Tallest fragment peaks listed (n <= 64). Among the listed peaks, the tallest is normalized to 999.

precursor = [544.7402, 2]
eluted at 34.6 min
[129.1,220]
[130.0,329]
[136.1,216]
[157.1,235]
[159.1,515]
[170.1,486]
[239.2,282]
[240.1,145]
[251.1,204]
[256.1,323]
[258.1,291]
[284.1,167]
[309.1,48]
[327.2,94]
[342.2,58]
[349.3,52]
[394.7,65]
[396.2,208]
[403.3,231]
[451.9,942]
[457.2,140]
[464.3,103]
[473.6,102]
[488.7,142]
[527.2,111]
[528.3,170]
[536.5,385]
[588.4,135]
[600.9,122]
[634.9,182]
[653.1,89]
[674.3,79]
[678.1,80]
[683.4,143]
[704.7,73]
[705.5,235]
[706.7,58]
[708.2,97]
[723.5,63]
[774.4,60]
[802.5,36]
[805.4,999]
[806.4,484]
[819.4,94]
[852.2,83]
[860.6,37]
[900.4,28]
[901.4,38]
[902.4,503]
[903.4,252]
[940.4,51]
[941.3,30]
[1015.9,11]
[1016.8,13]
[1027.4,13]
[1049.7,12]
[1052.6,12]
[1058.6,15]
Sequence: WPPEDDVCK (0.99)
Mods: none; Molecular formula: C48H69N11O16S; Theoretical neutral mass: 1087.4644 Da; Precursor error: +1.3 ppm; Share of listed intensity explained: 42%; Cleavages seen: 5 of 8; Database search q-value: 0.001; Source protein: LIM domain and actin-binding protein 1 (Lima1, Q9ERG0); Protein positions: 554-562; Protein's organism: Mus musculus; Neutral mass: 1087.466 Da; Residues whose order the peaks leave open: E4-D5, V7-K9
Ions assigned: y3 at 349.3, y4 at 464.3, y6 at 708.2, y7 at 805.4, y7^2 at 403.3, y8 at 902.4, y8^2 at 451.9, b2 at 284.1, y1-H2O at 129.1, a2 at 256.1, y7 13C at 806.4, y8 13C at 903.4

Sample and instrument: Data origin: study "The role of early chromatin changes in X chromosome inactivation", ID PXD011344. The analysed material came from Mus musculus. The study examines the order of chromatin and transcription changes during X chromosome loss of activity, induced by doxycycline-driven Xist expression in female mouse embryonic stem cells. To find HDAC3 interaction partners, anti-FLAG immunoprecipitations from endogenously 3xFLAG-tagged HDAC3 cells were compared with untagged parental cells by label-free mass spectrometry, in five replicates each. Conditions of this sample: strain: TX1072 female embryonic stem cell line or derived clone; material: embryonic stem cell nuclear extract; extract: anti-FLAG immunoprecipitation, on-bead digest. Proteins were proteolysed with trypsin. Precursors were fragmented using HCD; instrument: Orbitrap Fusion. The fragment scans are low resolution (about ±0.5 m/z).